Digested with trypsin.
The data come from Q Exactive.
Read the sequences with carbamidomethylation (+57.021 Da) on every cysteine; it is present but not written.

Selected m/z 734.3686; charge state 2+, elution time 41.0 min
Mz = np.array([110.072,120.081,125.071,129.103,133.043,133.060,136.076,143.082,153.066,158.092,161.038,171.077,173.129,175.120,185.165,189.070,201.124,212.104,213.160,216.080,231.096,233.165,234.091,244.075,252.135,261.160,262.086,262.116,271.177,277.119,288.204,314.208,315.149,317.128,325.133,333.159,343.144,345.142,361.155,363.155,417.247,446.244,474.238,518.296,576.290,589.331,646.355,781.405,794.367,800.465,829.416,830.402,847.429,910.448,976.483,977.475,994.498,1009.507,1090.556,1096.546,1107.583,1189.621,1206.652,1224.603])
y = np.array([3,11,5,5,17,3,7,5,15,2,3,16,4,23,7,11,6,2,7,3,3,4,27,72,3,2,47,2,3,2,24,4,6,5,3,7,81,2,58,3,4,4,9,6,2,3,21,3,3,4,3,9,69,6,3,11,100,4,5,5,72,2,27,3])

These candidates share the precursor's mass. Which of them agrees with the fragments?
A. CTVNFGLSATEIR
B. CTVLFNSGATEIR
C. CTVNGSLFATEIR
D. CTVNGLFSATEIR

The peptide is CTVLFNSGATEIR (B).

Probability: 0.99
Peaks accounted for:
994.50	y9
343.14	b3-H2O
244.08	b2-H2O
1107.58	y10
847.43	y8
361.16	b3
262.09	b2
234.09	a2
1206.65	y11
288.20	y2
175.12	y1
646.36	y6
133.04	a1
120.08	imm F
977.48	y9-NH3
474.24	b4
830.40	y8-NH3
333.16	a3
185.17	int. VL-CO
213.16	int. VL
518.30	y4
201.12	int. TV
1090.56	y10-NH3
446.24	a4
173.13	int. TV-CO
314.21	int. TVL
417.25	y3
233.17	int. LF-CO
589.33	y5
976.48	y9-H2O
271.18	y2-NH3
829.42	y8-H2O
231.10	int. TE
261.16	int. LF
158.09	y1-NH3
1189.62	y11-NH3